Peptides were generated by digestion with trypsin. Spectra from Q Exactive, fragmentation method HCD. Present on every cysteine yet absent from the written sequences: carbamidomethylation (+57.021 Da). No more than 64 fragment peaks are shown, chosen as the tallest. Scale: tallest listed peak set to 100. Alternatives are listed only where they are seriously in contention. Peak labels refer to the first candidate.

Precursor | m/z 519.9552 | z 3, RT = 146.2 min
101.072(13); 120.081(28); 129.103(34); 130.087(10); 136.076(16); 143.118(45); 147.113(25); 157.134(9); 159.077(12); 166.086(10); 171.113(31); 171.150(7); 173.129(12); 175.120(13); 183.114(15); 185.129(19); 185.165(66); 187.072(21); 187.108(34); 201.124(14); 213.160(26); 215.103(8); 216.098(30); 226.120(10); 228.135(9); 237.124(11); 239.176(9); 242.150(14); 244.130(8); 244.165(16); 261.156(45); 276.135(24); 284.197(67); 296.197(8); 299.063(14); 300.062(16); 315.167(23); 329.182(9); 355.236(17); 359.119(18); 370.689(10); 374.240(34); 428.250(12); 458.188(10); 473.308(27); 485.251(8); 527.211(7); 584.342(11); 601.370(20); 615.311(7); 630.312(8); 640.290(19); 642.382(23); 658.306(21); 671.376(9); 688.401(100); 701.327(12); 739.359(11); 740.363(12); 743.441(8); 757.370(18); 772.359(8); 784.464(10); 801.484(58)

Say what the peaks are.
| m/z | ion |
|---|---|
| 147.113 | y1 +K |
| 261.156 | y2 +N |
| 374.240 | y3 +L |
| 473.308 | y4 +V |
| 601.370 | y5 +Q |
| 688.401 | y6 +S |
| 801.484 | y7 +L |
| 213.160 | b2 +LV |
| 658.306 | b7 |
| 757.370 | b8 +V |
| 129.103 | y1-H2O |
| 130.087 | y1-NH3 |
| 244.130 | y2-NH3 |
| 584.342 | y5-NH3 |
| 671.376 | y6-NH3 |
| 784.464 | y7-NH3 |
| 640.290 | b7-H2O |
| 739.359 | b8-H2O |
| 185.165 | a2 |
| 630.312 | a7 |
| 159.077 | internal-GE-CO |
| 173.129 | internal-LS-CO |
| 183.114 | internal-LS-H2O |
| 187.072 | internal-GE |
| 187.108 | internal-SV |
| 201.124 | internal-LS |
| 216.098 | internal-SQ |
| 228.135 | internal-QV |
| 315.167 | internal-SQV |
| 329.182 | internal-LSQ |
| 359.119 | internal-GEGD |
| 428.250 | internal-VLSQ |
| 101.072 | immonium Q |

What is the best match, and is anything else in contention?
LVGEGDSVLSQVLNK, firm

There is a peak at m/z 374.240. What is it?
m/z 374.240 = y3; the last 3 residues (LNK), charge 1+.

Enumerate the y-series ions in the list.
y1, y2, y3, y4, y5, y6 and y7.

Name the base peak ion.
For m/z 688.401, the assignment is y6: the last 6 residues (SQVLNK), charge 1+.